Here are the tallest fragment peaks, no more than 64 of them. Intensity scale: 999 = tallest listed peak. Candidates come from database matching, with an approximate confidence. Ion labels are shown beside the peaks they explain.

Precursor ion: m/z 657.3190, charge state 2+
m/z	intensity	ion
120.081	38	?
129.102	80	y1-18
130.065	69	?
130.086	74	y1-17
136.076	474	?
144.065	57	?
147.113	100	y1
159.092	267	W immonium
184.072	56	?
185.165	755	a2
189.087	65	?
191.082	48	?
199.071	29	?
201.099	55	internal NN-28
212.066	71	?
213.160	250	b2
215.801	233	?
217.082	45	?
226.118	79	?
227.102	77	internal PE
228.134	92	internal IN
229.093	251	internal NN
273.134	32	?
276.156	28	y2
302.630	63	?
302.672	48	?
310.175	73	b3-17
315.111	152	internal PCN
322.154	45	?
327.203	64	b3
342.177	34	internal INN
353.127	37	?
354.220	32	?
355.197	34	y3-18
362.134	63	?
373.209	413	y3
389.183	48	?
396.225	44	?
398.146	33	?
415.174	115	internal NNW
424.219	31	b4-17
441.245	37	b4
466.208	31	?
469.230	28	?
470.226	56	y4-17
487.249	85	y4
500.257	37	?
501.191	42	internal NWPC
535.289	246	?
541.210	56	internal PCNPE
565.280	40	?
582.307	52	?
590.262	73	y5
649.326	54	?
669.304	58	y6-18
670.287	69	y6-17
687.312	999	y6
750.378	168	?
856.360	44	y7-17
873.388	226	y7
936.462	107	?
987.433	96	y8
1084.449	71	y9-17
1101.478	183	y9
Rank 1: VINNWPCNPEK - high
Modifications: none
Precursor error: +0.0 ppm
Cleavages seen: 9 of 10
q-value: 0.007
Order taken from the database: V1-I2

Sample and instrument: The sample was taken from Echinococcus multilocularis. Sample details: material: metacestode vesicle tissue; method: nanoLC C18, Q Exactive, data-dependent label-free. Peptides were generated by digestion with trypsin. Note that fragmentation was by HCD.